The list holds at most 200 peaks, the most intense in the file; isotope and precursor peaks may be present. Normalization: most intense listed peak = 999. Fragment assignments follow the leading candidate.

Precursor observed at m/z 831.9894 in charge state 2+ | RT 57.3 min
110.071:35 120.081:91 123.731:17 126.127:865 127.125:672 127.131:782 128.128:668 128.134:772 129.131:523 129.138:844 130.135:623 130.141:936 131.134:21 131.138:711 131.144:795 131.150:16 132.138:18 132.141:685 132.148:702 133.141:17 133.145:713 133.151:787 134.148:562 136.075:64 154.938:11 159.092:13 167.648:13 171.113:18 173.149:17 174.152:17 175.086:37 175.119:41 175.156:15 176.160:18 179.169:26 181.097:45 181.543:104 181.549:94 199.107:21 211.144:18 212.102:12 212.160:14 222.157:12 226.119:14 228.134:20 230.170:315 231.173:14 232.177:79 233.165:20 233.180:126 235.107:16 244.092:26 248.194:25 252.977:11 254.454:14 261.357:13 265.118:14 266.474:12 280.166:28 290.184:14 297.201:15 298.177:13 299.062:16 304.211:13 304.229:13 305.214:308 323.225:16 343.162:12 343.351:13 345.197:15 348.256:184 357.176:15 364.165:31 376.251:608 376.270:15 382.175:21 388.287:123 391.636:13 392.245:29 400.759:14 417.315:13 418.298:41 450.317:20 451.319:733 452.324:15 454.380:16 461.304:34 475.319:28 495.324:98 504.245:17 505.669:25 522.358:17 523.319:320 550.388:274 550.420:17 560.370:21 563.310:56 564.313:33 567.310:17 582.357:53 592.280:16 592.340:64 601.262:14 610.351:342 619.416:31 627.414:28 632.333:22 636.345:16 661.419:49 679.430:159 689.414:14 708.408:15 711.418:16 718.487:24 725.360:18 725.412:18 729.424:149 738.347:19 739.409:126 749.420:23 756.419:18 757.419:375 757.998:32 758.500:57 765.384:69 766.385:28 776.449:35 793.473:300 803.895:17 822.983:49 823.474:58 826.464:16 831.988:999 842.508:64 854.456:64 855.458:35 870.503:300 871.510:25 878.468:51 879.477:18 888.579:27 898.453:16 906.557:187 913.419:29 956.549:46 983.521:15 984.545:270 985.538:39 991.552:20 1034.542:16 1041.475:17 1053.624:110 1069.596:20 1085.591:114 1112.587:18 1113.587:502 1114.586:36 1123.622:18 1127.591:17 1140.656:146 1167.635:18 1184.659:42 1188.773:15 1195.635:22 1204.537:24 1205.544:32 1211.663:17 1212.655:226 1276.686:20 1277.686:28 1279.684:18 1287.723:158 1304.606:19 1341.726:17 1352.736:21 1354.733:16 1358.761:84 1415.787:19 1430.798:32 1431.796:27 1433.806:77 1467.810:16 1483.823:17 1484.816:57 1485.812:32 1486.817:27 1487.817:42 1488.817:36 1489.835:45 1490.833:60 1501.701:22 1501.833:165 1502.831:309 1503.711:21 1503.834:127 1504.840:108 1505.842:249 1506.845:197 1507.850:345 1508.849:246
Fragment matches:
  831.988 precursor++
  130.141 tag reporter
  126.127 tag reporter
  129.138 tag reporter
  131.144 tag reporter
  133.151 tag reporter
  127.131 tag reporter
  128.134 tag reporter
  451.319 y1
  133.145 tag reporter
  131.138 tag reporter
  132.148 tag reporter
  132.141 tag reporter
  127.125 tag reporter
  128.128 tag reporter
  130.135 tag reporter
  376.251 b1
  134.148 tag reporter
  129.131 tag reporter
  1113.587 b7
  757.419 b4
  610.351 b3
  523.319 b2
  305.214 whole tag
  793.473 y4
  870.503 b5
  550.388 y2
  984.545 b6
  1212.655 b8
  906.557 y5
  348.256 a1
  679.430 y3
  1287.723 y8
  729.424 a4
  1140.656 y7
  739.409 b4-H2O
  1085.591 a7
  1053.624 y6
  495.324 a2
  120.081 imm(F)
  592.340 b3-H2O
  842.508 a5
  823.474 precursor-NH3++
  582.357 a3
  822.983 precursor-H2O++
  661.419 y3-H2O
  956.549 a6
  1184.659 a8
  1114.586 b7 M+1
  776.449 y4-NH3
  364.165 int. FSF-H2O
  244.092 int. NE
  871.510 b5 M+1
  1195.635 b8-NH3
  382.175 int. FSF
  131.134 tag reporter
  228.134 int. LN
  132.138 tag reporter
  1123.622 y7-NH3
  133.141 tag reporter
  504.245 int. FLNE
  235.107 int. FS
  131.150 tag reporter
  452.324 y1 M+1
  357.176 int. LNE
  343.162 int. NEV
Plausible peptides:
- (+304.21)-AFSFLNEVK(+304.21) [very strong]
Molecular formula: C66[13C]14H125N13[15N]4O20 | Calculated mass: 1661.9638 Da | Intensity explained: 78% | Residues the ladder does not order: none

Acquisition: The sample originates from Mus musculus. Proteins were proteolysed with trypsin. Acquisition details: instrument Orbitrap Eclipse, fragmentation HCD.